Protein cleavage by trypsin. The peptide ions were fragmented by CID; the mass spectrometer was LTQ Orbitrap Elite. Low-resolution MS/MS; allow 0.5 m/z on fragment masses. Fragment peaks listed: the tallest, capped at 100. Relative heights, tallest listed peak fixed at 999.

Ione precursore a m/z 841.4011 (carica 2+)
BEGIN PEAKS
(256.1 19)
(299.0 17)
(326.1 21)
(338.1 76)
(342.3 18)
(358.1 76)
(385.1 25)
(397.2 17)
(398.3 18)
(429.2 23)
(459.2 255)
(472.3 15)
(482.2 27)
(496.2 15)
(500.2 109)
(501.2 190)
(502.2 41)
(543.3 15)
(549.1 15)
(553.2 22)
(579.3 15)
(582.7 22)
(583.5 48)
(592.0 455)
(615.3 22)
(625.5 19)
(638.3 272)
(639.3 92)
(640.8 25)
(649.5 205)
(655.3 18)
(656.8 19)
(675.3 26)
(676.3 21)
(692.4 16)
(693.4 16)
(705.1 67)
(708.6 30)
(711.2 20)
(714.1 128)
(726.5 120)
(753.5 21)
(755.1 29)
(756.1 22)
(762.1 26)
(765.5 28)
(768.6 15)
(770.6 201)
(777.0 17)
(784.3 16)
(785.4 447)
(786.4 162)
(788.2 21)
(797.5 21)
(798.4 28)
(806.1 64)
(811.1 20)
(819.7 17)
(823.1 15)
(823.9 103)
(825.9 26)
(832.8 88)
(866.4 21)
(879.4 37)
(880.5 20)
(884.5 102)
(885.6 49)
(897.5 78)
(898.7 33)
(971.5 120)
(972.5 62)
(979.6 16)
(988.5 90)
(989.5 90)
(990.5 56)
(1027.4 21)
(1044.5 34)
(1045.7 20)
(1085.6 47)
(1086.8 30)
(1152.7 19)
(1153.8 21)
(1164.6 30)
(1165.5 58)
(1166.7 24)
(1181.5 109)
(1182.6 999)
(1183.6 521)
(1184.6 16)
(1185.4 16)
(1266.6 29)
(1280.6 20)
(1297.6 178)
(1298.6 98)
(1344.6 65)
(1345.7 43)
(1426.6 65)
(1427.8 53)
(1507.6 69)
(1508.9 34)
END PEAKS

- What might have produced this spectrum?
  - AALEDPNSVFHYYR - 99%

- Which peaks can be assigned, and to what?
  1182.6 -> y9; 1183.6 -> y9 isotope; 592.0 -> y9(2+); 785.4 -> y5; 638.3 -> y4; 649.5 -> y10(2+); 770.6 -> y12(2+); 501.2 -> y3; 1297.6 -> y10; 786.4 -> y5 isotope; 714.1 -> y11(2+); 971.5 -> y7; 1181.5 -> b11; 500.2 -> b5; 884.5 -> y6; 1298.6 -> y10 isotope; 639.3 -> y4 isotope; 897.5 -> b9; 338.1 -> y2; 1507.6 -> b13; 1344.6 -> b12; 1426.6 -> y11; 972.5 -> y7 isotope; 1165.5 -> y9-NH3; 1427.8 -> y11 isotope; 885.6 -> y6 isotope; 1085.6 -> y8; 1345.7 -> b12 isotope; 502.2 -> y3 isotope; 879.4 -> b9-H2O; 1044.5 -> b10; 898.7 -> b9 isotope; 1086.8 -> y8 isotope; 798.4 -> b8; 482.2 -> b5-H2O; 385.1 -> b4; 866.4 -> y6-H2O; 1027.4 -> b10-NH3; 711.2 -> b7; 1045.7 -> b10 isotope; 693.4 -> b7-H2O

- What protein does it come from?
  oligo-1,6-glucosidase (HNR31_001490, A0A7W0C023), residues 453 to 466.

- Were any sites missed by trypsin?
  None present.